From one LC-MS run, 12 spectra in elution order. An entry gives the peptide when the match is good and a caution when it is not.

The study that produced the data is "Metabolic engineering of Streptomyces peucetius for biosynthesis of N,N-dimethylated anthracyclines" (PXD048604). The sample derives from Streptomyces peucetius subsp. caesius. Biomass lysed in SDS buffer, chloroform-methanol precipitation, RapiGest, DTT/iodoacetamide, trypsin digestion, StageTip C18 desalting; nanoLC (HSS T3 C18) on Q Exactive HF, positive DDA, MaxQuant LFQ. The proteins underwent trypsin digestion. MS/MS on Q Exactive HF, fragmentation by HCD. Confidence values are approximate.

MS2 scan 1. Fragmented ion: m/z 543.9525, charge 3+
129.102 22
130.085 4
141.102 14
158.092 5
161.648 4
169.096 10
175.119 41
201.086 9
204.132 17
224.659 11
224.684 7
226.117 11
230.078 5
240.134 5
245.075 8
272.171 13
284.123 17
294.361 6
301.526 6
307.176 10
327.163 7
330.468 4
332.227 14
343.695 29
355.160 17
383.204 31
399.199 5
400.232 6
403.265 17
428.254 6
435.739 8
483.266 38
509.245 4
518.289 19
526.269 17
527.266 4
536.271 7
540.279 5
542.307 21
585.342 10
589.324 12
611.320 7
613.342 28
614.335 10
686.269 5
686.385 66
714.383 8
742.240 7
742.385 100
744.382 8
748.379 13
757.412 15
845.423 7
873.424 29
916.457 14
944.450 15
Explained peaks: 742.385: b7, 686.385: y6, 343.695: y6^2, 873.424: b8, 613.342: b6, 129.102: y1-H2O, 542.307: b5, 518.289: y4, 284.123: internal PAD, 403.265: y3, 355.160: internal APAD, 944.450: b9, 757.412: y7, 141.102: internal AP-CO, 332.227: y2, 589.324: y5, 585.342: a6, 169.096: internal AP, 307.176: b6^2, 201.086: internal AE, 714.383: a7, 845.423: a8, 536.271: y10-NH3^2, 428.254: b4, 540.279: internal PADAK(cam), 240.134: internal APA, 130.085: y1-NH3
First choice: RLTGNAEMAPADAK(cam)K (70%)

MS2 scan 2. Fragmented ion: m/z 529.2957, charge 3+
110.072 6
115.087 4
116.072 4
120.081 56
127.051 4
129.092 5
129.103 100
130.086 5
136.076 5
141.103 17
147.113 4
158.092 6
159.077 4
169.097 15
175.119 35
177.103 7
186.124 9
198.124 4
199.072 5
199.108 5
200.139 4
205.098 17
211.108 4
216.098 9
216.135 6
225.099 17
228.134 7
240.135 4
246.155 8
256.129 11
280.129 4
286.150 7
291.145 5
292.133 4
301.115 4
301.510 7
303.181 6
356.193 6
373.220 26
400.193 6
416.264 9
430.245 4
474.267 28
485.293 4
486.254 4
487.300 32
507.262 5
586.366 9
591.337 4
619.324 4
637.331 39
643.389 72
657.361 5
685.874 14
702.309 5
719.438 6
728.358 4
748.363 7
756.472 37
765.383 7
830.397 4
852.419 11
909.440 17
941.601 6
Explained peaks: 643.389: y6, 756.472: y7, 175.119: y1, 487.300: y4, 685.874: y12^2, 256.129: b3-NH3, 416.264: y3, 586.366: y5, 228.134: internal GVA, 286.150: y2-NH3, 216.135: b2, 158.092: y1-NH3, 303.181: y2, 702.309: b6, 199.108: b2-NH3, 657.361: y11^2, 198.124: b2-H2O, 591.337: y10-NH3^2, 301.115: internal GDQ, 830.397: b7
First choice: SKGDQE(cam)KLGVAIQR (25%) or SKGDQEK(cam)LGVAIQR (25%) or SKGD(cam)QEKLGVAIQR (20%)
The doubt is over which residue is modified.

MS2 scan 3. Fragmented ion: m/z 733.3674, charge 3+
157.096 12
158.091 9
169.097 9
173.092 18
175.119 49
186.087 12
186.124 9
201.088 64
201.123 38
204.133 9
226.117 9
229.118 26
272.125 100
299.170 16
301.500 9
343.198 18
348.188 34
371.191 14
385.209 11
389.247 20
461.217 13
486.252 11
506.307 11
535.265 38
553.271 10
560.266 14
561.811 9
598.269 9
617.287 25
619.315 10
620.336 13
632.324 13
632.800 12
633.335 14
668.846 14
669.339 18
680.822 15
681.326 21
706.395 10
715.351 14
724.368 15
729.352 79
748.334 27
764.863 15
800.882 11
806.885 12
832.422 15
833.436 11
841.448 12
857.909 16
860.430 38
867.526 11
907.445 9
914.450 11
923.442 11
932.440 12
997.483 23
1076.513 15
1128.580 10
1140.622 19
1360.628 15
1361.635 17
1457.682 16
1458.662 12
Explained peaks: 272.125: b3, 729.352: y12^2, 201.088: b2, 175.119: y1, 201.123: internal TV, 860.430: y7, 535.265: y4, 229.118: internal LD, 997.483: y8, 681.326: y11^2 M+1, 669.339: b13^2, 343.198: a4, 173.092: a2, 1361.635: y11 M+1, 299.170: internal LNA, 1457.682: y12, 680.822: y11^2, 1360.628: y11, 764.863: y13^2, 371.191: b4, 461.217: internal PPHE, 186.087: internal NA, 923.442: b18-NH3^2, 598.269: internal PPHEH, 158.091: y1-NH3, 169.097: internal AP
First choice: AEAVLNAAPPHEHPLDTVC(cam)R as its M+1 isotope (75%) or AEAVLN(deam)AAPPHEHPLDTVC(cam)R (25%)
The 1 Da shift has two readings: isotope or deamidation.

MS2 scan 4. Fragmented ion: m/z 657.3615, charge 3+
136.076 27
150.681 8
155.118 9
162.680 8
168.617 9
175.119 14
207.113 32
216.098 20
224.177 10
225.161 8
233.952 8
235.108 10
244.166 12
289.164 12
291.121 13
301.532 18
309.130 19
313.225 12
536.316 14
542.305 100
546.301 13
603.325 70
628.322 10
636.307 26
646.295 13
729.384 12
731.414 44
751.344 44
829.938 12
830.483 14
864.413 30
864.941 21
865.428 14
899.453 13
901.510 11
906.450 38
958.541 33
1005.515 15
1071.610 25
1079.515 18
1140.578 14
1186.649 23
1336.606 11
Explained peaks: 603.325: y7, 731.414: y8, 958.541: y11, 1071.610: y12, 1186.649: y13, 864.941: y19^2, 216.098: internal GTG, 1140.578: b12, 175.119: y1, 830.483: y9, 536.316: y12^2, 546.301: y6, 899.453: b9, 313.225: b3, 729.384: y16^2, 289.164: y3, 901.510: y10, 628.322: b6, 224.177: b2-H2O, 225.161: b2-NH3
First choice: KLAAEN(deam)GVDLGAVKGTGVGGR (98%)

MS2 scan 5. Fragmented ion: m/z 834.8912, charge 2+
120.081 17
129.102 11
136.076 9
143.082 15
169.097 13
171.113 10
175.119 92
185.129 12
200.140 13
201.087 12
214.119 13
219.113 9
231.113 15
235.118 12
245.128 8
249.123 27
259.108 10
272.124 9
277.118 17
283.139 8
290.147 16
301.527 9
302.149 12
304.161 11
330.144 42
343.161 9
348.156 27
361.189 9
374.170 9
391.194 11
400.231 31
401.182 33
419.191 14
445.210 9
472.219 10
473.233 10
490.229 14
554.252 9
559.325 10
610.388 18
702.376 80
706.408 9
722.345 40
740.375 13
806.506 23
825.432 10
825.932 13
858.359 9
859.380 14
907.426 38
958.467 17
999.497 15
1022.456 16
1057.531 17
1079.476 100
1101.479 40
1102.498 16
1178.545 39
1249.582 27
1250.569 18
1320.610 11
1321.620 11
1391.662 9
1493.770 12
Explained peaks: 1079.476: y10, 175.119: y1, 330.144: b3-H2O, 722.345: y6, 1178.545: y11, 907.426: y8, 401.182: b4-H2O, 348.156: b3, 1249.582: y12, 249.123: a2, 277.118: b2, 120.081: imm. F, 1022.456: y9, 290.147: y2, 143.082: internal AA, 490.229: b5, 419.191: b4, 214.119: internal AAA, 169.097: internal PA, 1321.620: y13 M+1, 391.194: y3, 1320.610: y13, 171.113: internal AV, 259.108: b2-H2O, 472.219: b5-H2O, 343.161: internal AVGD, 445.210: y8-H2O^2, 361.189: internal FAAA, 272.124: internal VGD, 1391.662: y14, 136.076: imm. Y, 219.113: internal FA, 554.252: y4, 374.170: y3-NH3, 283.139: internal ANP
First choice: EFAAAVGDANPAYTDR as its M+1 isotope (99%)

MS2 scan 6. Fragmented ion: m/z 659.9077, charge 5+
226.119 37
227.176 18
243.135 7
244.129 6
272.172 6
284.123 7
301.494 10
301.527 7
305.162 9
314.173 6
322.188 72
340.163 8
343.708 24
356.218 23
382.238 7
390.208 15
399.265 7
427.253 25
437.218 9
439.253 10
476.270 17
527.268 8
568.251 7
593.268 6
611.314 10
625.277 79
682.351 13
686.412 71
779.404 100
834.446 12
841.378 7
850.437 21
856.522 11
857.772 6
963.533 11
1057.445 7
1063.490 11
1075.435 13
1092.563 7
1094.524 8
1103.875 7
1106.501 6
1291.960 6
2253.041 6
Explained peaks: 625.277: y5, 322.188: y2, 226.119: b2-H2O, 1063.490: y9, 611.314: b12^2, 437.218: y3, 305.162: y2-NH3, 340.163: internal PQN, 527.268: b10^2, 284.123: internal PAD, 568.251: y4, 244.129: b2
First choice: DKPVDGSRPTPADSSGYFDHTPQNVGMDFR as its M+2 isotope (90%)

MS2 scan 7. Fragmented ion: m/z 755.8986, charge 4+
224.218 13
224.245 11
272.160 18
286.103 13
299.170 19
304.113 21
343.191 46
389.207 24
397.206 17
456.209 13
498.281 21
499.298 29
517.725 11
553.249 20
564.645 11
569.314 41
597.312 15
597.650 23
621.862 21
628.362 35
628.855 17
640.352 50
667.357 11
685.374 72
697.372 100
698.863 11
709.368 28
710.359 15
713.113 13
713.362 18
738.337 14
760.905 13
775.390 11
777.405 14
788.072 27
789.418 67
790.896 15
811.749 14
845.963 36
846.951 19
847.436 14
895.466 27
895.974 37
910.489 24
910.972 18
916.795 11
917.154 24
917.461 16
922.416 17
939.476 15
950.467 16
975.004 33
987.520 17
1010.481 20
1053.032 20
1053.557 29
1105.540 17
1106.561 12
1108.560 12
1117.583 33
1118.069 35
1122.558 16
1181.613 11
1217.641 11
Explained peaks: 789.418: y14^2, 640.352: y6, 569.314: y5, 845.963: y15^2, 975.004: y17^2, 1117.583: y20^2, 1053.557: b11-H2O, 788.072: y21^3, 389.207: y7^2, 910.489: y16^2, 304.113: internal TSD, 498.281: y4, 621.862: y11^2, 1053.032: y19^2, 272.160: b3, 713.362: b14-NH3^2, 777.405: y7, 811.749: y22^3, 713.113: y26^4, 456.209: b5-H2O, 760.905: y13^2, 286.103: internal TSD-H2O, 1108.560: y20-H2O^2, 1181.613: y21^2, 916.795: y25^3
First choice: GLTSDIAKEGVEELGYDRVPLHAAHSVR as its M+1 isotope (99%)

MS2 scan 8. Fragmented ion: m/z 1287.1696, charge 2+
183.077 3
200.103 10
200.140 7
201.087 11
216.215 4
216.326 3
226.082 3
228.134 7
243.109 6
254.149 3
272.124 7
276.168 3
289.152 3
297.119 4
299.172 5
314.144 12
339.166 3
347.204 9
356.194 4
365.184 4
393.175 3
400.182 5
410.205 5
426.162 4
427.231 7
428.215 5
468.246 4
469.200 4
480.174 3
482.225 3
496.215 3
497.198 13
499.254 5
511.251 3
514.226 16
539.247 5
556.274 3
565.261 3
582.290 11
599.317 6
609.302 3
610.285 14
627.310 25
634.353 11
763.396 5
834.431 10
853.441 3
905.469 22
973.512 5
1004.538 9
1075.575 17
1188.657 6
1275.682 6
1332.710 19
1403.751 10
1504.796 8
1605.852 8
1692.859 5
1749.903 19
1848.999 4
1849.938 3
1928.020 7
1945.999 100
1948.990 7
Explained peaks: 627.310: b6, 905.469: y9, 1749.903: y19, 1332.710: y14, 1075.575: y11, 514.226: b5, 610.285: b6-NH3, 497.198: b5-NH3, 314.144: internal AQN, 634.353: y6, 201.087: b2, 1403.751: y15, 834.431: y8, 200.103: internal AQ, 1004.538: y10, 347.204: y3, 1605.852: y17, 1504.796: y16, 228.134: internal NI, 272.124: b3, 200.140: internal NI-CO, 427.231: internal AQNI, 1928.020: y21-H2O, 243.109: internal QN, 599.317: a6, 1188.657: y12, 1275.682: y13, 763.396: y7, 400.182: b4, 973.512: y21^2, 356.194: internal QNI, 183.077: b2-H2O, 609.302: b6-H2O, 276.168: y2, 254.149: internal PVG, 496.215: b5-H2O
First choice: AEAQNIPVGSTTAGSIAVAAESTVATR as its M+1 isotope (99%)

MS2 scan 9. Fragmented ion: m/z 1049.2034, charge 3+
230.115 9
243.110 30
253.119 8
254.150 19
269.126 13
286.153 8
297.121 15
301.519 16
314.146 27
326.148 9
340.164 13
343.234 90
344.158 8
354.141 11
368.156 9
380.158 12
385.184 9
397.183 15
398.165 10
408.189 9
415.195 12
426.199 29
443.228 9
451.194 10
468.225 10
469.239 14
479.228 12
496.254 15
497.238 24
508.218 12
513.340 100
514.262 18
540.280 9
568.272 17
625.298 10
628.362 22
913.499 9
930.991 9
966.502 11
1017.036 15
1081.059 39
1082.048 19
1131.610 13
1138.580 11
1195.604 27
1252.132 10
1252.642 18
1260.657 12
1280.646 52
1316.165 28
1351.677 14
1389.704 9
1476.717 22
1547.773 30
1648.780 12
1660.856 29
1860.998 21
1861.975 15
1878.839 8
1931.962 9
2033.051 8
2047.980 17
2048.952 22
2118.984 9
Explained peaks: 513.340: y5, 343.234: y3, 1280.646: y25^2, 1081.059: y21^2, 243.110: internal AGN, 1547.773: y14, 1660.856: y15, 426.199: b5-NH3, 1316.165: y26^2, 1195.604: y23^2, 314.146: internal AGNA, 497.238: b6-NH3, 1476.717: y13, 628.362: y6, 1860.998: y17, 254.150: b3-H2O, 1252.642: y24^2 M+1, 514.262: b6, 568.272: b7-NH3, 496.254: b6-H2O, 1017.036: y19^2, 1351.677: y27^2, 1131.610: y10, 1260.657: y11, 966.502: y18^2, 1138.580: y22^2, 1252.132: y24^2, 625.298: b8-NH3, 930.991: y17^2, 443.228: b5, 230.115: internal TAG, 1389.704: y12, 913.499: y8, 286.153: internal RE, 344.158: internal TAGN, 2033.051: y19
First choice: VTAGNAAGLNDGATASIIASEEFAREN(deam)GLPVK as its M+1 isotope (90%)

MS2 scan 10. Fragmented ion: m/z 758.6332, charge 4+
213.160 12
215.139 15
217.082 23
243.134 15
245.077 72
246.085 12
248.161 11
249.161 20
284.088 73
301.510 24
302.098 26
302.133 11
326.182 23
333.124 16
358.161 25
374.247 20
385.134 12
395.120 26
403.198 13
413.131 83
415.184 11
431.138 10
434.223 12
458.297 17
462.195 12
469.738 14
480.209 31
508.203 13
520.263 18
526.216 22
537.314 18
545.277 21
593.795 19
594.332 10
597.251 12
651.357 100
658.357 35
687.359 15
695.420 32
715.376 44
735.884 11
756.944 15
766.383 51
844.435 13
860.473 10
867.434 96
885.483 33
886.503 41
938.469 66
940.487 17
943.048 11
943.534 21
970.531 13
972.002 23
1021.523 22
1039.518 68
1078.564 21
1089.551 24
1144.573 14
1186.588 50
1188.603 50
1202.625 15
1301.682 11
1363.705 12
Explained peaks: 651.357: y6, 867.434: y8, 413.131: b4-H2O, 284.088: b3-H2O, 245.077: internal DE, 1039.518: y10, 938.469: y9, 766.383: y7, 1186.588: y11, 302.098: b3, 358.161: internal DEL, 972.002: y18^2, 217.082: internal TD, 326.182: y6^2, 526.216: b5-H2O, 1078.564: y20^2, 374.247: y3, 593.795: y11^2, 520.263: y10^2, 537.314: y4, 333.124: internal SMN, 215.139: internal EL-CO, 243.134: internal EL, 469.738: y9^2, 403.198: internal PGTF, 844.435: y16^2, 434.223: y8^2, 415.184: internal GDEL, 431.138: b4, 594.332: y5
First choice: EGDELLSMNVVRPGTFVFTATDGGYAKR as its M+1 isotope (98%)

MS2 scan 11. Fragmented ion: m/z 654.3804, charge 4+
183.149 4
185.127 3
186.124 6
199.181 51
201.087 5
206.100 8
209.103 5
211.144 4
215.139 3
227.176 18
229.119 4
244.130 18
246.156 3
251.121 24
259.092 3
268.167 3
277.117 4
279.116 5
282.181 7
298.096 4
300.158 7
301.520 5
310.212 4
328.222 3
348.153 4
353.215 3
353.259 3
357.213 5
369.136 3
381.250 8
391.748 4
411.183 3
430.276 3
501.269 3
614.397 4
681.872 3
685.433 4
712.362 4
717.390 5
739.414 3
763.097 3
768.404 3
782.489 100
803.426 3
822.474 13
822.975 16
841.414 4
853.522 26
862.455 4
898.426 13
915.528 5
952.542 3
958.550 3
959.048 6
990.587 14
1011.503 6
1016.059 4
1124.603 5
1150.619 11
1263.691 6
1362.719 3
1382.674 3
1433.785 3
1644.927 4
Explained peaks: 782.489: y8, 199.181: a2, 853.522: y9, 244.130: internal TAA, 227.176: b2, 822.975: y16^2 M+1, 990.587: y10, 822.474: y16^2, 1150.619: y11, 381.250: b4-H2O, 300.158: internal ALD, 282.181: internal PLA, 1263.691: y12, 959.048: y19^2 M+1, 186.124: internal GK, 209.103: internal HA, 357.213: internal LTAA, 211.144: internal PL, 614.397: y6, 391.748: y8^2, 1016.059: y20^2, 183.149: internal PL-CO, 310.212: b3-H2O, 298.096: internal C(cam)H, 685.433: y7, 229.119: internal LD, 369.136: internal C(cam)HA, 1433.785: y14, 430.276: y4, 353.215: internal PAAL, 215.139: internal LT, 185.127: internal AL, 952.542: b10-H2O, 246.156: y2, 411.183: internal LC(cam)H, 958.550: y19^2, 328.222: b3
First choice: LLTAALDSGKPLAVLC(cam)HAPAALLAAR as its M+1 isotope (99%)

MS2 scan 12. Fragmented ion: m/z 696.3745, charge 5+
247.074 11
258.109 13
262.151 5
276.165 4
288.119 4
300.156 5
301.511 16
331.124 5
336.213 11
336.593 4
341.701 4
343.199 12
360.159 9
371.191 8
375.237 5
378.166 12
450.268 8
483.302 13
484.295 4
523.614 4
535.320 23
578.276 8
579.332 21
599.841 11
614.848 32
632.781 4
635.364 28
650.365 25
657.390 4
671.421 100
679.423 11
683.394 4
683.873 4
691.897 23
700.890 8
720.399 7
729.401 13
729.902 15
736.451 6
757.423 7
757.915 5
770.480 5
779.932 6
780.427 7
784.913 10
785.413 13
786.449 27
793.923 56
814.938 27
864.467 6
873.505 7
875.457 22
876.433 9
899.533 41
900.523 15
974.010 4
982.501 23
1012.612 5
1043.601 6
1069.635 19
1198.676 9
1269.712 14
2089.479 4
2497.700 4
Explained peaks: 671.421: y6, 793.923: b16^2, 899.533: y8, 614.848: b12^2, 635.364: y12^2, 814.938: y15^2, 786.449: y7, 650.365: b13^2, 691.897: y13^2, 535.320: y10^2, 982.501: b19^2, 875.457: b17^2, 579.332: b11^2, 1069.635: y10, 729.902: b15^2 M+1, 1269.712: y12, 483.302: b4, 785.413: b16-NH3^2, 729.401: b15^2, 258.109: internal AEG, 378.166: internal YVD, 599.841: y11^2, 336.213: y6^2, 247.074: internal DM, 679.423: b6, 784.913: b16-H2O^2, 360.159: internal DMI, 1198.676: y11, 700.890: b14^2, 371.191: internal IAEG, 450.268: y8^2, 873.505: b8, 720.399: b15-H2O^2, 757.423: y14^2, 1043.601: b10, 864.467: y16^2, 736.451: b7, 375.237: y3, 1012.612: y9, 300.156: internal EGI, 276.165: y2, 288.119: internal TGE, 683.394: y13-NH3^2
First choice: VRNLPVGHGLNAATGEYVDMIAEGIIDPAKVTR as its M+1 isotope (99%)